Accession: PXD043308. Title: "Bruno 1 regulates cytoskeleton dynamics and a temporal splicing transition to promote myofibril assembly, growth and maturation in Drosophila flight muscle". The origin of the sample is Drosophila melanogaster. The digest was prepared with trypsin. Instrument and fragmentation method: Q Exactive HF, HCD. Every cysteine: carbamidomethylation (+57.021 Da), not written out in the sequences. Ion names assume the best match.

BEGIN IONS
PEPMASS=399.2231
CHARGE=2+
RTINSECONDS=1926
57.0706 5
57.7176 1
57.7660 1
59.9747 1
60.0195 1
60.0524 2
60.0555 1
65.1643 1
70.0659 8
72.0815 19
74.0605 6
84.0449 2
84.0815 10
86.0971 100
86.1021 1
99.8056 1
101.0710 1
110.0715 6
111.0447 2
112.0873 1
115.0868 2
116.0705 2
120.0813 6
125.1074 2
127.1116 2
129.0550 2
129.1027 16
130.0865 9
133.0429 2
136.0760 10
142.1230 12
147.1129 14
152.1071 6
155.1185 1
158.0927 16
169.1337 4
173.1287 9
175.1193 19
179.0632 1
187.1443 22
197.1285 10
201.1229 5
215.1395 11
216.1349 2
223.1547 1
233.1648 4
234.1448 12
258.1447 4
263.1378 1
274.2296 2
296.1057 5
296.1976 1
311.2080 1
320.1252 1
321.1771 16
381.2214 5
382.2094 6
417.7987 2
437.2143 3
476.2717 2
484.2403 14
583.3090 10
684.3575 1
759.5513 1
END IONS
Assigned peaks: 86.0971 (L/I immonium), 187.1443 (a2), 72.0815 (V immonium), 129.1027 (y1-H2O), 321.1771 (y3), 147.1129 (y1), 484.2403 (y4), 234.1448 (y2), 215.1395 (b2), 84.0815 (K-NH3 immonium), 583.3090 (y5), 136.0760 (Y immonium), 197.1285 (b2-H2O), 130.0865 (y1-NH3), 173.1287 (TV-CO internal), 74.0605 (T immonium), 201.1229 (TV internal), 216.1349 (y2-H2O), 684.3575 (y6), 296.1976 (b3-H2O), 263.1378 (VY internal)
Possible sequences:
#1 LTVYSSK: very high
Mods: none
Molecular formula: C36H60N8O12
Theoretical neutral mass: 796.4331 Da
Mass error: -1.8 ppm
Matched intensity: 66%
Backbone bonds with an ion: 6 of 6
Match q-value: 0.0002
Source protein: Grasp65 (Grasp65, Q9VW57)
Taxon: Drosophila melanogaster